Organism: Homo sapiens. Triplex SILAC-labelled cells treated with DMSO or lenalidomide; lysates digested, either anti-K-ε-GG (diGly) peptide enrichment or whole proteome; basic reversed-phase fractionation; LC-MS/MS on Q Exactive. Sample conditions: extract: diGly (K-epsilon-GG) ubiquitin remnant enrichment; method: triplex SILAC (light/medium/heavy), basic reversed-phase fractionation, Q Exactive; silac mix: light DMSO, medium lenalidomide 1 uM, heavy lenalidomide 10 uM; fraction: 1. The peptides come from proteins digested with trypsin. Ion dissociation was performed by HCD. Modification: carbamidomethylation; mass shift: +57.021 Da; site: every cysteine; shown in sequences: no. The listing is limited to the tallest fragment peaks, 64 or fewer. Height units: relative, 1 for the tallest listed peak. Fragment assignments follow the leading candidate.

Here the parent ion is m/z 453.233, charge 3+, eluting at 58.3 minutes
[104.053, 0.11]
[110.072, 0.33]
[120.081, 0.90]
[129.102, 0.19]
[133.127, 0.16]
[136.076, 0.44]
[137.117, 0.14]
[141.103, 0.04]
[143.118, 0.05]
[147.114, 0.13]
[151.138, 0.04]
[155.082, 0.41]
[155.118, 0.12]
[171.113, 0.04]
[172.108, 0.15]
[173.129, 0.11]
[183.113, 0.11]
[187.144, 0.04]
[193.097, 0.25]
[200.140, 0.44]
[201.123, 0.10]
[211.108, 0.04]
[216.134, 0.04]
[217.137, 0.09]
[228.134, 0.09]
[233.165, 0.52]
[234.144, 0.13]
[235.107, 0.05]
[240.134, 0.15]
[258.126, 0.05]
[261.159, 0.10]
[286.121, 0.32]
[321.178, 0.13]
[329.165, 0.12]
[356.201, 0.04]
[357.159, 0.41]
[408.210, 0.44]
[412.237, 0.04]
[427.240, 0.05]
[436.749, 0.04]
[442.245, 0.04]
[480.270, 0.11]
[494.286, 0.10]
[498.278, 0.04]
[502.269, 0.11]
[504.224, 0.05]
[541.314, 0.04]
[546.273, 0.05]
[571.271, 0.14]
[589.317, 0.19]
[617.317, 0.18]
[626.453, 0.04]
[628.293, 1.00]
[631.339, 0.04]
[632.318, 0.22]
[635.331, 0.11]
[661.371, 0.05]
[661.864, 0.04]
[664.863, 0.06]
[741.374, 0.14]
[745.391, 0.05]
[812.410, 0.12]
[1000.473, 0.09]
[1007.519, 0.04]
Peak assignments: y1 +K (147.11) | y2 +S (234.14) | y3 +S (321.18) | y4 +S (408.21) | y5 +Y (571.27) | y6 +G (628.29) | y7 +I (741.37) | y8 +A (812.41) | y10 +GM (1000.47) | b2 +FL (261.16) | b5 +PGM (546.27) | b6 +A (617.32) | y1-H2O (129.10) | y2-H2O (216.13) | a2 (233.17) | a6 (589.32) | internal IG-CO (143.12) | internal PG (155.08) | internal IG (171.11) | internal PGM (286.12) | internal PGMA (357.16) | imm M (104.05) | imm F (120.08) | imm Y (136.08)
Peptide call: FLPGMAIGYSSSK 99%
Calculated monoisotopic mass: 1356.6748 Da
Share of listed intensity explained: 62%
Cleavages seen: 10 of 12
Taxon: Homo sapiens
Observed mass: 1356.677 Da
Order not shown by the fragments: F1-L2, G4-M5